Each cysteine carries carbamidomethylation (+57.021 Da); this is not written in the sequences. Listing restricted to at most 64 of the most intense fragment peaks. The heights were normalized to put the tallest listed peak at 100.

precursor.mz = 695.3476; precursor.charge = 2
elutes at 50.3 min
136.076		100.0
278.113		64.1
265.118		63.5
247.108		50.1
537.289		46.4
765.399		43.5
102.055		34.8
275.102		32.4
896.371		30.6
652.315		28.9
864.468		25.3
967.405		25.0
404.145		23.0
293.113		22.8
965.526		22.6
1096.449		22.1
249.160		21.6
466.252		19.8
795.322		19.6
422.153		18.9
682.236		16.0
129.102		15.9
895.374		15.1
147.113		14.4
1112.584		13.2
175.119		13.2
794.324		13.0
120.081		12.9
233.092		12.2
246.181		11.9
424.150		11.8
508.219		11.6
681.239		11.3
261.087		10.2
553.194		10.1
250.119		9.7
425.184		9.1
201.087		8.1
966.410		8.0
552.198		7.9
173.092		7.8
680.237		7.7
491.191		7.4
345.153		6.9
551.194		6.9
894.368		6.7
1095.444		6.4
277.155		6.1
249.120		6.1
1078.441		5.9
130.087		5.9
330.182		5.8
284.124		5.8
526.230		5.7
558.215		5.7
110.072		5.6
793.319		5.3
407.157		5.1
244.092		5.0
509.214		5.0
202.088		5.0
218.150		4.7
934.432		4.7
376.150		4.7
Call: YNFTVIDAPGHR (99%)
Mods: none
Precursor error: -2.2 ppm
Matched intensity: 39%
Bond coverage: 8 of 11
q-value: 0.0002
Organism: Ectocarpus siliculosus
Observed mass: 1388.681 Da
Stretches of unproven order: Y1-N2, P9-H11
Assignments:
| m/z | ion |
|---|---|
| 110.072 | immonium H |
| 120.081 | immonium F |
| 136.076 | immonium Y |
| 175.119 | y1 |
| 250.119 | a2 |
| 261.087 | b2-NH3 |
| 278.113 | b2 |
| 284.124 | internal DAP |
| 425.184 | b3 |
| 466.252 | y4 |
| 508.219 | b4-H2O |
| 526.230 | b4 |
| 537.289 | y5 |
| 652.315 | y6 |
| 765.399 | y7 |
| 864.468 | y8 |
| 1112.584 | y10 |

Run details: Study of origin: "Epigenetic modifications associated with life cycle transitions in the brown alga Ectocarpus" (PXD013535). Sample origin: Ectocarpus siliculosus. Experimental condition: strain: Ec32; material: histones from isolated nuclei; extract: acid-extracted histones, SDS-PAGE gel band, protease digest. The digesting enzyme was trypsin. Note that the data were acquired on Q Exactive HF-X with HCD fragmentation.